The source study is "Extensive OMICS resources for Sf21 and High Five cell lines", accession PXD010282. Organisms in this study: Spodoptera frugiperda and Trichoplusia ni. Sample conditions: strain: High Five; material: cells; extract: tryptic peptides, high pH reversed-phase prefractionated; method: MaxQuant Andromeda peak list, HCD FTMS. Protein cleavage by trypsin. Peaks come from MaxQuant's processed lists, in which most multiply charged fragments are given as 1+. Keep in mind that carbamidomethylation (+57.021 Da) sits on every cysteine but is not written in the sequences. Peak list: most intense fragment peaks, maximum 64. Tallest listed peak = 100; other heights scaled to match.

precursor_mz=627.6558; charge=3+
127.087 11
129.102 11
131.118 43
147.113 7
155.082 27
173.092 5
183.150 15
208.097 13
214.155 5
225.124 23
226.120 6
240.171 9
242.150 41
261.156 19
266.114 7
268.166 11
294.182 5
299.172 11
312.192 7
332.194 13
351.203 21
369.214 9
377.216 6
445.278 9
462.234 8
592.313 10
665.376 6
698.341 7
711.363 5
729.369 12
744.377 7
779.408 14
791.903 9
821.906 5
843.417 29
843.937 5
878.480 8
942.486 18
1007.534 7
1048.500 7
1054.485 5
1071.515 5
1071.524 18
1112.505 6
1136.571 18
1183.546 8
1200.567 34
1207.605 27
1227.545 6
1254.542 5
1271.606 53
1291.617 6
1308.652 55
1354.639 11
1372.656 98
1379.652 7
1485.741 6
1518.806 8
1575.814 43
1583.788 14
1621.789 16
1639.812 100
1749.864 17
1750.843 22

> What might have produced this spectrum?
  LQGPITAEEVNHM[Oxidation]LANK 99%

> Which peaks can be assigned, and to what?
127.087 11 int. GP-CO
129.102 11 y(1)-H2O+
131.118 43 unknown
147.113 7 y(1)+
155.082 27 int. GP
173.092 5 int. TA
183.150 15 unknown
208.097 13 unknown
214.155 5 a(2)+
225.124 23 b(2)-NH3+
226.120 6 unknown
240.171 9 unknown
242.150 41 b(2)+
261.156 19 y(2)+
266.114 7 unknown
268.166 11 int. GPI
294.182 5 int. PIT-H2O
299.172 11 b(3)+
312.192 7 int. PIT
332.194 13 y(3)+
351.203 21 unknown
369.214 9 int. GPIT
377.216 6 unknown
445.278 9 y(4)+
462.234 8 unknown
592.313 10 y(5)+
665.376 6 y(6)-CH4SO+
698.341 7 unknown
711.363 5 unknown
729.369 12 y(6)+
744.377 7 unknown
779.408 14 unknown
791.903 9 y(14)++
821.906 5 unknown
843.417 29 y(7)+
843.937 5 unknown
878.480 8 y(8)-CH4SO+
942.486 18 y(8)+
1007.534 7 y(9)-CH4SO+
1048.500 7 unknown
1054.485 5 unknown
1071.515 5 unknown
1071.524 18 y(9)+
1112.505 6 unknown
1136.571 18 y(10)-CH4SO+
1183.546 8 y(10)-NH3+
1200.567 34 y(10)+
1207.605 27 y(11)-CH4SO+
1227.545 6 unknown
1254.542 5 unknown
1271.606 53 y(11)+
1291.617 6 unknown
1308.652 55 y(12)-CH4SO+
1354.639 11 y(12)-H2O+
1372.656 98 y(12)+
1379.652 7 unknown
1485.741 6 y(13)+
1518.806 8 unknown
1575.814 43 y(15)-CH4SO+
1583.788 14 unknown
1621.789 16 y(15)-H2O+
1639.812 100 y(15)+
1749.864 17 y(16)-H2O+
1750.843 22 y(16)-NH3+

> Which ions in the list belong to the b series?
b2 and b3.

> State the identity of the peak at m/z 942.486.
m/z 942.486 is assigned as y(8)+, that is, the last 8 residues (VNHMLANK), charge 1+.